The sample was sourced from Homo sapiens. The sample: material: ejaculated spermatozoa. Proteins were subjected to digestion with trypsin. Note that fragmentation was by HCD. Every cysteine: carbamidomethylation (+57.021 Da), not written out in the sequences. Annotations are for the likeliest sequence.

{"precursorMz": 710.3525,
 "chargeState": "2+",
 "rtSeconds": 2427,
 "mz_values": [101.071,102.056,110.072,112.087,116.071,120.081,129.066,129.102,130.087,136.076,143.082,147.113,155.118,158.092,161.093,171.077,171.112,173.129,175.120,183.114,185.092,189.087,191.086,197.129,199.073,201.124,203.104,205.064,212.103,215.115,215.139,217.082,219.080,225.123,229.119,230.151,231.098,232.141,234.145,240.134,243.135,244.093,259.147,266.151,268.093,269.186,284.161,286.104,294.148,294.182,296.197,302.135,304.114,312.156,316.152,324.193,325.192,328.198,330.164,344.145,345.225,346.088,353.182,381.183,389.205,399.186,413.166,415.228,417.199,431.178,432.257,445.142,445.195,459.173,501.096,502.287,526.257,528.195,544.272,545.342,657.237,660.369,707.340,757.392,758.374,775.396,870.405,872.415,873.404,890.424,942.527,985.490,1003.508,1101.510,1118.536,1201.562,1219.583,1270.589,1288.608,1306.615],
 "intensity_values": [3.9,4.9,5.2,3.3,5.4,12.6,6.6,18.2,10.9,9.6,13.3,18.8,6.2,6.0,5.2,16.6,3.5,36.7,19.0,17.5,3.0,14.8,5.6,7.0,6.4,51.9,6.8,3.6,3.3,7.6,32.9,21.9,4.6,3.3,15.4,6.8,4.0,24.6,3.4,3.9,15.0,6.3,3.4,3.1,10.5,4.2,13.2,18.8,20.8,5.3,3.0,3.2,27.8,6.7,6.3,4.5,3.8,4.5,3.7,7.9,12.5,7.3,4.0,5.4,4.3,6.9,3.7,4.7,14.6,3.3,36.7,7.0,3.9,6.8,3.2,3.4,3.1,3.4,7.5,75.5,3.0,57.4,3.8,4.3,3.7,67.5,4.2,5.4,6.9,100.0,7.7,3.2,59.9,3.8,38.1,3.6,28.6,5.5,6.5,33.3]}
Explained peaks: 112.087 immonium R-NH3, 158.092 y1-NH3, 161.093 internal ST-CO, 171.077 internal ST-H2O, 171.112 internal LG, 173.129 a2, 175.120 y1, 183.114 b2-H2O, 189.087 internal ST, 199.073 internal TD-H2O, 201.124 b2, 215.115 y2-NH3, 217.082 internal TD, 229.119 internal DL, 232.141 y2, 284.161 b3-H2O, 286.104 internal STD-H2O, 304.114 internal STD, 312.156 internal TDL-H2O, 316.152 internal DLS, 328.198 y3-NH3, 330.164 internal TDL, 344.145 internal DLD, 345.225 y3, 346.088 internal DDD, 389.205 a4, 399.186 b4-H2O, 415.228 y4-NH3, 417.199 b4, 431.178 internal DDLS, 432.257 y4, 445.195 internal TDLD, 459.173 internal DLDD, 545.342 y5, 660.369 y6, 757.392 y7-H2O, 758.374 y7-NH3, 775.396 y7, 872.415 y8-H2O, 873.404 y8-NH3, 890.424 y8, 985.490 y9-H2O, 1003.508 y9, 1101.510 y10-NH3, 1118.536 y10, 1201.562 y11-H2O, 1219.583 y11, 1288.608 y12-H2O, 1306.615 y12
Match: ISTDLDDDLSLGR
Reliability: 99%
Mods: none
Monoisotopic mass: 1418.6889 Da
Bond coverage: 12 of 12
Protein match: Tetratricopeptide repeat protein 29 (TTC29, Q8NA56)
Species: Homo sapiens
Neutral mass: 1418.690 Da
Residues the ladder does not order: none